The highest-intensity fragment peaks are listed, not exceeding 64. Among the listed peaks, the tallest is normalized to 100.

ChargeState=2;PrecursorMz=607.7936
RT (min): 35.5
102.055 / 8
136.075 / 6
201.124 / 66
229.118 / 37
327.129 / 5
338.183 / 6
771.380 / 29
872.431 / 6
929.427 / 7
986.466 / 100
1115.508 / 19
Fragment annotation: 338.183 -> y(2) +YR; 771.380 -> y(6); 872.431 -> y(7) +T; 986.466 -> y(9) +GG; 1115.508 -> y(10) +E; 229.118 -> b(2) +VE; 201.124 -> a(2); 102.055 -> Imm-E; 136.075 -> Imm-Y
Interpretation: VEGGTYGNVYR
Conf.: near certain, 99%
PTMs: none; Monoisotopic mass: 1213.5728 Da; Error: -0.1 ppm; Explained intensity: 96%; Backbone bonds with an ion: 5 of 10; Residues whose order the peaks leave open: Y6-V9, Y10-R11

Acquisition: The analysed material came from Microbacterium sp. Sample conditions: strain: Viu2A. Enzyme: trypsin. Acquisition was done on Q Exactive HF.